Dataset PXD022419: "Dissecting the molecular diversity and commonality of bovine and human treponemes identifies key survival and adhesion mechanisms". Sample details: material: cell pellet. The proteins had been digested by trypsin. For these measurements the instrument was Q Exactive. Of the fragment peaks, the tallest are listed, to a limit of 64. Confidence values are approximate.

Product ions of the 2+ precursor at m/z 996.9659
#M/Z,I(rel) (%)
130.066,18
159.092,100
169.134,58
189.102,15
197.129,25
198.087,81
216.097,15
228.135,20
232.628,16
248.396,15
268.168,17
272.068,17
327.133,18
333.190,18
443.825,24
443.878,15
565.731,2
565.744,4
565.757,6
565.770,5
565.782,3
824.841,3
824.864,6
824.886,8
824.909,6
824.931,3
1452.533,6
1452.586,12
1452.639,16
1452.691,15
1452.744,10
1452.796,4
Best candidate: GGTEPVADFTDRNNWWK
Posterior probability: 0.90
Chemical formula: C89H125N25O28
Calculated mass: 1991.9126 Da
Matched intensity: 61%
Order not shown by the fragments: G1-T3, P5-V6, A7-W15, W16-K17
Interpreted peaks: 159.09 = immonium W; 169.13 = internal PV-CO; 197.13 = internal PV; 198.09 = b3-H2O; 216.10 = b3; 268.17 = internal PVA; 327.13 = b4-H2O; 333.19 = y2; 824.89 = y13^2+; 1452.69 = y11